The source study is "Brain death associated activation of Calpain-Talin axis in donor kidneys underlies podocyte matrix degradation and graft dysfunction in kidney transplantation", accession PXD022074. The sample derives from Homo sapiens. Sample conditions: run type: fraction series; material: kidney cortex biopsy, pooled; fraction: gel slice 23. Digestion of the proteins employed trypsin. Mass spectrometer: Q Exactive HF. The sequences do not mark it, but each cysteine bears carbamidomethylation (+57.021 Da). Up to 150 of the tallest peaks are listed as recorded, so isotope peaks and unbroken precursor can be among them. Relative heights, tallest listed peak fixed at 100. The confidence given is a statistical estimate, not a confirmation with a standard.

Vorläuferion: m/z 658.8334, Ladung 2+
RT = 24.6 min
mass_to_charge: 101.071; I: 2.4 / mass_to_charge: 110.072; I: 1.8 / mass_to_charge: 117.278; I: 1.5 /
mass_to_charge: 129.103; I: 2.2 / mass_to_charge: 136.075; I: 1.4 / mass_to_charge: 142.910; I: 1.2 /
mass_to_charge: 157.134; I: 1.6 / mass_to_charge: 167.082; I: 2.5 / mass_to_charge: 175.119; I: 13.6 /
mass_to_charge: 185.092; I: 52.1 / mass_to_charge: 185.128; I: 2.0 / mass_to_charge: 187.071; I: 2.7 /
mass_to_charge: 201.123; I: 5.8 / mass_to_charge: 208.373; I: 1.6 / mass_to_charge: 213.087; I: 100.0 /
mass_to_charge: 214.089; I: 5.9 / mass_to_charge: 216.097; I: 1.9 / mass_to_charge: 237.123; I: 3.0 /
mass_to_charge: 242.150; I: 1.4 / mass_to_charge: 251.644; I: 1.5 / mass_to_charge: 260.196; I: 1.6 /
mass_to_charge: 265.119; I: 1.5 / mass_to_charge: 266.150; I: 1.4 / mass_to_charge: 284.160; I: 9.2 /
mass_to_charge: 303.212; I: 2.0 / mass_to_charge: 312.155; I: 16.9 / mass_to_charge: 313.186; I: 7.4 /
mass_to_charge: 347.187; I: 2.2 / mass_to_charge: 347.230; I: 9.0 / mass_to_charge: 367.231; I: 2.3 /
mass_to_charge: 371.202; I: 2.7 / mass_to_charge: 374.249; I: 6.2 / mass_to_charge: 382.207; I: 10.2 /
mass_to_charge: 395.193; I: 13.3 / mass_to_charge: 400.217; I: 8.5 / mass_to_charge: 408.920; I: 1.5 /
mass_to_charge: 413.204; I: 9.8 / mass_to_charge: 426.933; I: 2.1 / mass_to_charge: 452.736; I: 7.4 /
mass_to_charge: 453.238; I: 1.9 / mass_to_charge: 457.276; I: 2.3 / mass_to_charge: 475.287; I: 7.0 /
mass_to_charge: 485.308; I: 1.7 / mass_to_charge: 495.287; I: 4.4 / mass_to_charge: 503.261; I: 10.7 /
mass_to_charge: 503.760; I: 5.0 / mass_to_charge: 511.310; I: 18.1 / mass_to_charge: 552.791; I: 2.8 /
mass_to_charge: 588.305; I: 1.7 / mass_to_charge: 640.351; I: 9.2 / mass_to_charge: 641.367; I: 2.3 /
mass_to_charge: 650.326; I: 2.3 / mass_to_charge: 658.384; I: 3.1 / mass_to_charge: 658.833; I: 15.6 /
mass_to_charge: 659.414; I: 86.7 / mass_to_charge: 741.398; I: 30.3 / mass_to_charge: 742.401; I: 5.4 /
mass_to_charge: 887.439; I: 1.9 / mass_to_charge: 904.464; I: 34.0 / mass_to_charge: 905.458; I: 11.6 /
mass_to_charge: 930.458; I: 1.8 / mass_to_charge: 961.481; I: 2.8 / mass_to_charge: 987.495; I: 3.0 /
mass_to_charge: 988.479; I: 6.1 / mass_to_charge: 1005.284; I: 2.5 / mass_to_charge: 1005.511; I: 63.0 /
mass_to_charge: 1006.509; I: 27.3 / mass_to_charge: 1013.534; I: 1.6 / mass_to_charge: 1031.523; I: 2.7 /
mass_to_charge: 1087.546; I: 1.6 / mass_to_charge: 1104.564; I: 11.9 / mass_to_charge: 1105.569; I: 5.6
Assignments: 175.119 y1 +R, 303.212 y2 +K, 374.249 y3 +A, 511.310 y4 +H, 640.351 y5 +E, 741.398 y6 +T, 371.202 y6++, 904.464 y7 +Y, 452.736 y7++, 1005.511 y8 +T, 503.261 y8++, 1104.564 y9 +V, 552.791 y9++, 588.305 y10++ +A, 213.087 b2 +[+26.0157]-DA, 312.155 b3 +V, 413.204 b4 +T, 887.439 y7-NH3, 987.495 y8-H2O, 988.479 y8-NH3, 1087.546 y9-NH3, 395.193 b4-H2O, 185.092 a2, 284.160 a3, 650.326 precursor-NH3++, 658.833 precursor++, 201.123 VT internal, 237.123 TY-CO internal, 265.119 TY internal, 110.072 imm. H, 136.075 imm. Y, 214.089 b2 M+1, 453.238 y7++ M+1, 503.760 y8++ M+1, 742.401 y6 M+1, 1006.509 y8 M+1, 1105.569 y9 M+1
Candidate peptides:
1. [+26.0157]-DAVTYTEHAKR (90%)
Modified residues: an acetaldehyde adduct on the N-terminus; Calculated monoisotopic mass: 1315.6521 Da; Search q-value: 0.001; Protein match: Histone H4 (H4C1, P62805); Organism: Homo sapiens; Order not fixed by the main ion series: none